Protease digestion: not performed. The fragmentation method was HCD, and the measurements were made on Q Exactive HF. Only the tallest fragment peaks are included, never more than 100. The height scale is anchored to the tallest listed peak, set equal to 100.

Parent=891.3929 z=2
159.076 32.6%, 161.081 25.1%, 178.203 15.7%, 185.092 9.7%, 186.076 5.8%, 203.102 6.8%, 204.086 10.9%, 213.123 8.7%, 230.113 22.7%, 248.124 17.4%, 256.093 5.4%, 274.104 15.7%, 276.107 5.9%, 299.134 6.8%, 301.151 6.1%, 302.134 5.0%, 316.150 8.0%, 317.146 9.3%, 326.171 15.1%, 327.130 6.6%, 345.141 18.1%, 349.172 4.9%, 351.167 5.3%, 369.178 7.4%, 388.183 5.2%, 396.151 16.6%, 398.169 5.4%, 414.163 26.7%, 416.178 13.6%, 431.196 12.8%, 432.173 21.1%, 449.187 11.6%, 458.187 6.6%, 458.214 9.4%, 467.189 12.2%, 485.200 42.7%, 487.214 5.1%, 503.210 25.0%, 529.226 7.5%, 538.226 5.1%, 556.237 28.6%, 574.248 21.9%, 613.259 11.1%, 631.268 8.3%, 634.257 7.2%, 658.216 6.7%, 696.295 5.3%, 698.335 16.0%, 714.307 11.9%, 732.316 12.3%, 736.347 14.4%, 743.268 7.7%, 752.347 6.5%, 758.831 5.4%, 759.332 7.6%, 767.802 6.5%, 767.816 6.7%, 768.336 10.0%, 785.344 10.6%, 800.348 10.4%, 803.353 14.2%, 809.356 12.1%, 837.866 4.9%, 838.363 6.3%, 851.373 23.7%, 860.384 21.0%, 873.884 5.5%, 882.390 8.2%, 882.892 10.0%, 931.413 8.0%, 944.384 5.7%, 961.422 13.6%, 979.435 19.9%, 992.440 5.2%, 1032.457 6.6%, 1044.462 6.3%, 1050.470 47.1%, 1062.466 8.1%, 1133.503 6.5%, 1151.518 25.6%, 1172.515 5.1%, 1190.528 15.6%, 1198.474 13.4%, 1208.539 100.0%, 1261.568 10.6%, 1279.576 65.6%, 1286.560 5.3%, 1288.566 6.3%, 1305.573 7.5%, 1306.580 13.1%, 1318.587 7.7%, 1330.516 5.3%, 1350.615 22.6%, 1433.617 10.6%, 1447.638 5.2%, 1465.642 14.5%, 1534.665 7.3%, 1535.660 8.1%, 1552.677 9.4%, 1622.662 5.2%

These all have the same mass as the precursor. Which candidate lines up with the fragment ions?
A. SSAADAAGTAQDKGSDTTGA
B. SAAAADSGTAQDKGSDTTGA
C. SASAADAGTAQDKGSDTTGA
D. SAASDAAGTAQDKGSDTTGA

D

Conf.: 0.99
Peak assignments: 1208.539 = y13 | 1279.576 = y14 | 1050.470 = y11 | 485.200 = b6-H2O | 159.076 = b2 | 556.237 = b7-H2O | 414.163 = b5-H2O | 1151.518 = y12 | 503.210 = b6 | 851.373 = y9 | 230.113 = b3 | 1350.615 = y15 | 574.248 = b7 | 432.173 = b5 | 979.435 = y10 | 345.141 = int AASD | 248.124 = y3 | 274.104 = int ASD | 1190.528 = y13-H2O | 1465.642 = y16 | 736.347 = y8 | 803.353 = b10 | 416.178 = int TAQD | 961.422 = y10-H2O | 732.316 = b9 | 809.356 = b18-H2O^2+ | 714.307 = b9-H2O | 613.259 = b8-H2O | 1261.568 = y14-H2O | 785.344 = b10-H2O | 1433.617 = b16 | 882.892 = precursor-H2O^2+ 13C | 185.092 = int TT-H2O | 1552.677 = y17 | 317.146 = b4 | 631.268 = b8 | 882.390 = precursor-H2O^2+ | 1535.660 = b17 13C | 931.413 = b11 | 1318.587 = b15 | 759.332 = b17-H2O^2+ 13C | 1534.665 = b17 | 203.102 = int TT | 299.134 = b4-H2O | 1032.457 = y11-H2O | 1133.503 = y12-H2O | 838.363 = b19-NH3^2+ | 301.151 = int TAQ | 758.831 = b17-H2O^2+ | 256.093 = int ASD-H2O | 388.183 = int DKGS | 1447.638 = y16-H2O | 837.866 = b19-H2O^2+ | 349.172 = y4